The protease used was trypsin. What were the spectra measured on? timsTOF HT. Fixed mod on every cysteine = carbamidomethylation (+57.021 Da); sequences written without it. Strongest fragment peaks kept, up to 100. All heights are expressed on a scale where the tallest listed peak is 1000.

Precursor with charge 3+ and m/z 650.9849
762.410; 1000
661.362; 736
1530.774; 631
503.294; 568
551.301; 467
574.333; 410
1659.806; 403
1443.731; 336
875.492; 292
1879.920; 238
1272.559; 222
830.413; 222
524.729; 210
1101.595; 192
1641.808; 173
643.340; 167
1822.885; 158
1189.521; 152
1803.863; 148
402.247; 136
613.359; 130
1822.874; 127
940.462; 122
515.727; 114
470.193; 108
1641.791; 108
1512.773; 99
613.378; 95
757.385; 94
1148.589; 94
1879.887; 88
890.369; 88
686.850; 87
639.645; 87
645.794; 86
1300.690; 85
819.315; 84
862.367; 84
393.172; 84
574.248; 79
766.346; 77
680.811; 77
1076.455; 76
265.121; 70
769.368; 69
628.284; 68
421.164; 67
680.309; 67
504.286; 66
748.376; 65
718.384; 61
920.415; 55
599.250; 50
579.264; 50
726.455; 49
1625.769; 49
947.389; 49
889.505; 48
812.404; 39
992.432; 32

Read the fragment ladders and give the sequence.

The precursor is at m/z 650.9849, its charge is 3+, and its neutral mass is 1949.933 Da.

The y series goes from the C-terminus, and its starting value is water plus a proton (19.018):
y? 402.247: +383.229 = a gap, left open
y? 503.294: +101.047 = T
y? 574.333: +71.039 = A
y? 661.362: +87.029 = S
y? 762.410: +101.048 = T
y? 875.492: +113.082 = L/I
y? 1148.589: +273.097 = possibly C(+57.02) + L/I, or S + W
y? 1443.731: +295.142 = a gap, left open
y? 1530.774: +87.043 = S
y? 1659.806: +129.032 = E
y? 1822.874: +163.068 = Y
y? 1879.887: +57.013 = G
Between the last y ion and the whole peptide (MH+): 71.05 = A

Stepping through the b ions from the N-terminus, beginning from a proton (1.007):
b? 421.164: +420.157 = a gap, left open
b? 890.369: +469.205 = a gap, left open
b? 1076.455: +186.086 = W
b? 1189.521: +113.066 = L/I

Across the two ladders, b 890.369 to the complement of y 1148.589: 87.01 = S

Result: AGYES<gap 295.142>SWLTSAT<gap 383.229>, incomplete where a mass is shown. Each L may be isoleucine.

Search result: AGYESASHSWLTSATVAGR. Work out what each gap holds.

- ASH: calculated 295.128, observed 295.142
- VAGR: calculated 383.228, observed 383.229
Its calculated mass is 1949.923 Da, and the precursor gives 1949.933.

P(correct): 0.99
Fragment annotation: 762.410 y8, 661.362 y7, 1530.774 y15, 503.294 y5, 574.333 y6, 1659.806 y16, 1443.731 y14, 875.492 y9, 1272.559 b12-H2O, 830.413 y16 2+, 643.340 y12 2+, 1189.521 b11, 402.247 y4, 1822.874 y17, 940.462 y18 2+, 1641.791 y16-H2O, 1512.773 y15-H2O, 757.385 y15-NH3 2+, 1148.589 y11, 1879.887 y18, 890.369 b9, 686.850 y13 2+, 645.794 b12 2+, 862.367 a9, 766.346 b15-H2O 2+, 680.811 b13-H2O 2+ 13C, 1076.455 b10, 421.164 b4, 680.309 b13-H2O 2+